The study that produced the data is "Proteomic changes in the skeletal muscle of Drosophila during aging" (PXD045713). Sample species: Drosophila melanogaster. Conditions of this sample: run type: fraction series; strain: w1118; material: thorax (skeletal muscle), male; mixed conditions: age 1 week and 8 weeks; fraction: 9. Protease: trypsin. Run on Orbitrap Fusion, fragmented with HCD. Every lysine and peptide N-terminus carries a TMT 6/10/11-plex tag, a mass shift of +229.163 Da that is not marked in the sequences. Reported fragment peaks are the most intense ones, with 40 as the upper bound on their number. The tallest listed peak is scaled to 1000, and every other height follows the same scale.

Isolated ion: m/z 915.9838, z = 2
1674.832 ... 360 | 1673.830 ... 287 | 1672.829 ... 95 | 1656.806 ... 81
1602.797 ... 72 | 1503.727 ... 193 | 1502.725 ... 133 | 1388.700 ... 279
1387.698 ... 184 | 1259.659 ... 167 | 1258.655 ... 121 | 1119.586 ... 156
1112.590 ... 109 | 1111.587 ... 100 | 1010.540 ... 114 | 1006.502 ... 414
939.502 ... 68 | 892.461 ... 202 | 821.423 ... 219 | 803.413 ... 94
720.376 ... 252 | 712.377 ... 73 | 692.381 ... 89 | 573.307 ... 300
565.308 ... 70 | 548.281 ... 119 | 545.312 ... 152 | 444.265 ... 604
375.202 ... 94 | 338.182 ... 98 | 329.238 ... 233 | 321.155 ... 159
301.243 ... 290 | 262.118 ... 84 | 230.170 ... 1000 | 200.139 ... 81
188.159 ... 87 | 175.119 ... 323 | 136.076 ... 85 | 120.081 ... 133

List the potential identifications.
- VDEFTANLFNIYR	near certain

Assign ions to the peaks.
y1	175.119
y2	338.182
y4	565.308
y5	712.377
y7	939.502
y8	1010.540
y9	1111.587
y10	1258.655
y11	1387.698
y12	1502.725
b1	329.238
b2	444.265
b3	573.307
b4	720.376
b5	821.423
b6	892.461
b7	1006.502
b8	1119.586
y2-NH3	321.155
y4-NH3	548.281
b5-H2O	803.413
a1	301.243
a3	545.312
a4	692.381
FN internal	262.118
NLF internal	375.202
immonium F	120.081
immonium Y	136.076
intact tag	230.170
y9 M+1	1112.590
y10 M+1	1259.659
y11 M+1	1388.700
y12 M+1	1503.727

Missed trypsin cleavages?
Missed sites: 0.

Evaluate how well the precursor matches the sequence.
m/z calculated: 915.9830. Resulting error: +0.9 ppm.

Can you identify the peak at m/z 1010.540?
Peak m/z 1010.540 -> y8: the last 8 residues (ANLFNIYR), charge 1+.